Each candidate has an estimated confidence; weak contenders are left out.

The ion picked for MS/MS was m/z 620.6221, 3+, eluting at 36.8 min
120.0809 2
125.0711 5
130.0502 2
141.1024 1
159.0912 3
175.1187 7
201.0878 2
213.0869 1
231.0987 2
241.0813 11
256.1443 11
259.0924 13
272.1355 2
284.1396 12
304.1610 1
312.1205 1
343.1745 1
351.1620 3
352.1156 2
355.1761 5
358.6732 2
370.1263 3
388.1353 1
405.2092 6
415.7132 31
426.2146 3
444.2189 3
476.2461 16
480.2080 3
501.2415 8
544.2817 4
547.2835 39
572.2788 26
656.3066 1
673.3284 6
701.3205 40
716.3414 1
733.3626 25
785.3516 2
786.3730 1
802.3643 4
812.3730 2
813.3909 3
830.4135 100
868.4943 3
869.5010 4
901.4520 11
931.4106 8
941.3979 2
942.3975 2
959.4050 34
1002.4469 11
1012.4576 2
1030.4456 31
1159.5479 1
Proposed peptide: RDATGAEEEAPWAATER
How sure: 99%
Competing matches: -
Modified residues: none | Chemical formula: C77H118N24O30 | Error: -0.1 ppm | Share of listed intensity explained: 94% | Backbone bonds with an ion: 14 of 16 | Measured neutral mass: 1858.844 Da | Residues the ladder does not order: R1-D2
Ions assigned:
ion	m/z
immonium W	159.09
y1	175.12
int. AE	201.09
int. TE-18	213.09
int. TE	231.10
int. EE-18	241.08
int. PW-28	256.14
int. EE	259.09
b2	272.14
int. PW	284.14
y2	304.16
b3	343.17
b7^2	351.16
int. APW	355.18
y6-17^2	358.67
int. EEE-18	370.13
int. EEE	388.14
y3	405.21
y7^2	415.71
int. APWA	426.21
b4	444.22
y4	476.25
b9^2	480.21
b5	501.24
a6	544.28
y5	547.28
b6	572.28
int. PWAATE	656.31
a7	673.33
b7	701.32
y6-17	716.34
y6	733.36
y7-17	813.39
y7	830.41
y8	901.45
a9	931.41
b9-18	941.40
b9	959.41
a10	1002.45
b10	1030.45
y10	1159.55

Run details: The sample is from Homo sapiens. Precursor fragmentation: HCD.